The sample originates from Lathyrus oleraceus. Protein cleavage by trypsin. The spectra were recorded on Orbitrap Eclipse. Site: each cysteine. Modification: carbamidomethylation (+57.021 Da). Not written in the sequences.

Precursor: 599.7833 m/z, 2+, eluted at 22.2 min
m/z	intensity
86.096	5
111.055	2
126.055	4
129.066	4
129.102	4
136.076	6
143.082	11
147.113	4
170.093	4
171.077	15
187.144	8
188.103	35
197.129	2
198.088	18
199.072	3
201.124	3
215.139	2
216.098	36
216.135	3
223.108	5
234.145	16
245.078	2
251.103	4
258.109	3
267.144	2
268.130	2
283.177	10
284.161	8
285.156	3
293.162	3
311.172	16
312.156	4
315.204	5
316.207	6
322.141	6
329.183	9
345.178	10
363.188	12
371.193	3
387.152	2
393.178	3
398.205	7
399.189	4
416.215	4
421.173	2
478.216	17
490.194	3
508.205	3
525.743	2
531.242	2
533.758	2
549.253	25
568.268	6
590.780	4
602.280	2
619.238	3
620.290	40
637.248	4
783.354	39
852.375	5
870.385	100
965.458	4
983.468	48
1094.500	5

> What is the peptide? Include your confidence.
NTLSYAADESK (secure)

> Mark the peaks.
[(870.385, "y(8)"), (983.468, "y(9)"), (620.290, "y(6)"), (783.354, "y(7)"), (216.098, "b(2)"), (188.103, "a(2)"), (549.253, "y(5)"), (198.088, "b(2)-H2O"), (478.216, "y(4)"), (311.172, "b(3)-H2O"), (234.145, "y(2)"), (363.188, "y(3)"), (143.082, "int. AA"), (345.178, "y(3)-H2O"), (329.183, "b(3)"), (187.144, "int. TL-CO"), (398.205, "b(4)-H2O"), (136.076, "imm Y"), (322.141, "int. SYA"), (852.375, "y(8)-H2O"), (86.096, "imm L/I"), (223.108, "int. SY-CO"), (147.113, "y(1)"), (399.189, "b(4)-NH3"), (129.102, "y(1)-H2O"), (590.780, "precursor-H2O++"), (965.458, "y(9)-H2O"), (312.156, "b(3)-NH3"), (251.103, "int. SY"), (416.215, "b(4)"), (199.072, "b(2)-NH3"), (201.124, "int. LS"), (258.109, "int. AAD"), (393.178, "int. SYAA"), (216.135, "y(2)-H2O"), (387.152, "int. AADE"), (421.173, "int. YAAD"), (215.139, "int. TL"), (602.280, "y(6)-H2O"), (531.242, "y(5)-H2O"), (197.129, "int. TL-H2O"), (245.078, "int. DE"), (533.758, "y(10)-H2O++")]

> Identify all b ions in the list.
b2, b3 and b4.

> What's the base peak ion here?
The ion y(8) gives the peak at m/z 870.385; it corresponds to the last 8 residues (SYAADESK), charge 1+.

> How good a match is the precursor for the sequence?
The calculated value is m/z 599.7829, and the resulting error is +0.6 ppm.

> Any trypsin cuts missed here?
No missed sites.